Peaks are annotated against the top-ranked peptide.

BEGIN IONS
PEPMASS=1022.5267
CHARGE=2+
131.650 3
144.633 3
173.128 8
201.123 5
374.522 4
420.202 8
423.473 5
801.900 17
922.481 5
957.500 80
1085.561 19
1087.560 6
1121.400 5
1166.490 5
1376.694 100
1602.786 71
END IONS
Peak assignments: a2 173.128, b2 201.123, int(PGHQ) 420.202, y15^2 801.900, y18^2 922.481, y9 957.500, y10 1085.561, b11 1087.560, y13 1376.694, y15 1602.786
Rank 1: TVLGAPEPGHQPSGAEIVER
ID confidence: 0.90
Modified residues: none
Monoisotopic mass: 2043.0385 Da
Precursor error: +0.2 ppm
Matched intensity: 93%
Observed mass: 2043.039 Da
Order taken from the database: T1-V2, L3-A5, P6-E7, P8-H10, P12-R20

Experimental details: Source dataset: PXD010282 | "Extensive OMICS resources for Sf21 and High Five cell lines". The study covers Spodoptera frugiperda and Trichoplusia ni. Experimental condition: strain: High Five; material: cells; extract: tryptic peptides, high pH reversed-phase prefractionated; method: MaxQuant Andromeda peak list, HCD FTMS. The digestion used trypsin. Fragment m/z values are singly charged equivalents where a charge could be assigned, and as recorded otherwise.